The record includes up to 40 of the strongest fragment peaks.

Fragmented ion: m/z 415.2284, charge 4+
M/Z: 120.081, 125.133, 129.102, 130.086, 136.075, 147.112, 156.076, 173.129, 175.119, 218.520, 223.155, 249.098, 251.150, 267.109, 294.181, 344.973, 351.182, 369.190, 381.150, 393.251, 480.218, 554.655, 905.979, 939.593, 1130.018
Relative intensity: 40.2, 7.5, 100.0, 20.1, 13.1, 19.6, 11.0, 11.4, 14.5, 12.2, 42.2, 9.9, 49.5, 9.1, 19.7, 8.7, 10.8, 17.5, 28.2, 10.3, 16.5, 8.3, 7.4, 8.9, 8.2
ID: [+42.0106]-SHNVEKITDAKVFK, probability 99%
Molecular formula: C74H120N20O23; Mass error: +0.6 ppm; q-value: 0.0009; Measured neutral mass: 1656.884 Da; Order not fixed by the main ion series: S1-H2, E5-K6, I7-K11
Assigned peaks:
- 147.112: y1
- 294.181: y2
- 393.251: y3
- 267.109: b2
- 381.150: b3
- 480.218: b4
- 369.190: b6^2+
- 129.102: y1-H2O
- 130.086: y1-NH3
- 249.098: b2-H2O
- 120.081: imm(F)

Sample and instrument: Experimental condition: material: conidial surface peptides (trypsin shaving); medium: potato dextrose agar. Proteins were subjected to digestion with trypsin. Data acquired on Q Exactive HF.